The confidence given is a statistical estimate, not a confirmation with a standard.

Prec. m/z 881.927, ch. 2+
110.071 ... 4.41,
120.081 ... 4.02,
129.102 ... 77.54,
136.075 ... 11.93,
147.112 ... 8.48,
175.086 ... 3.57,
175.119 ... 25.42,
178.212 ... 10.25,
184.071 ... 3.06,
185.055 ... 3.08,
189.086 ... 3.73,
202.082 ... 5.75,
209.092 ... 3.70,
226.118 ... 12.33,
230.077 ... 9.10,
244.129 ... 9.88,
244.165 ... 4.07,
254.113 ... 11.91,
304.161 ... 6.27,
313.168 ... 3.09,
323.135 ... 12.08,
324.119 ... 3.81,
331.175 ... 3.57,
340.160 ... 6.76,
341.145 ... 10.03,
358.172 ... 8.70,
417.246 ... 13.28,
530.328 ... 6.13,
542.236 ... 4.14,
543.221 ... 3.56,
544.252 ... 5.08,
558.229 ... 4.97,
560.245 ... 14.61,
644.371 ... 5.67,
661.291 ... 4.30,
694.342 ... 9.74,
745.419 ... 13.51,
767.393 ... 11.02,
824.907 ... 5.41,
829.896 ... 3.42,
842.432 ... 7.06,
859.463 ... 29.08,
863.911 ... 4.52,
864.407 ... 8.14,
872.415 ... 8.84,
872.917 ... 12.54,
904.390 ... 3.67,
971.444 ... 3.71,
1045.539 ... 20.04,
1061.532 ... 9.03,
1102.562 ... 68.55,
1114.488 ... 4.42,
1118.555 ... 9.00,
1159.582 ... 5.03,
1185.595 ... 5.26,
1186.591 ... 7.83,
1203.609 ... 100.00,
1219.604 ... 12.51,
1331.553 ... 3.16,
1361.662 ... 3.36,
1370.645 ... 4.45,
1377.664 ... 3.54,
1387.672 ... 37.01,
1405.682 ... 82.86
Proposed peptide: NDKW[Oxidation]TGWNTNILER (0.99)
Mods: oxidation on W4
Matched intensity: 67%
Bonds covered: 13 of 13
Precursor neutral mass: 1761.839 Da
Residues the ladder does not order: none
Fragment matches: y1 (175.12); y2 (304.16); y3 (417.25); y4 (530.33); y5 (644.37); y6 (745.42); y7 (859.46); y8 (1045.54); y9 (1102.56); y10 (1203.61); y11 (1405.68); y12(2+) (767.39); y13(2+) (824.91); b2 (230.08); b3 (358.17); b4 (560.25); b5 (661.29); b7 (904.39); y7-NH3 (842.43); y10-H2O (1185.60); y10-NH3 (1186.59); y11-H2O (1387.67); y11-H2O(2+) (694.34); b3-H2O (340.16); b3-NH3 (341.15); b4-H2O (542.24); b4-NH3 (543.22); a2 (202.08); precursor-H2O(2+) (872.92); int(DK) (244.13); int(KW[Oxidation]) (331.18)

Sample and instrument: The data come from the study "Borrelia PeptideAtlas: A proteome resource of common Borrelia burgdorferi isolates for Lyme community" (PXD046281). organism=Borreliella burgdorferi. The sample: run type: fraction series; strain: B31-5A4; extract: total proteome, high pH reversed-phase fractionation; fraction: fraction 5.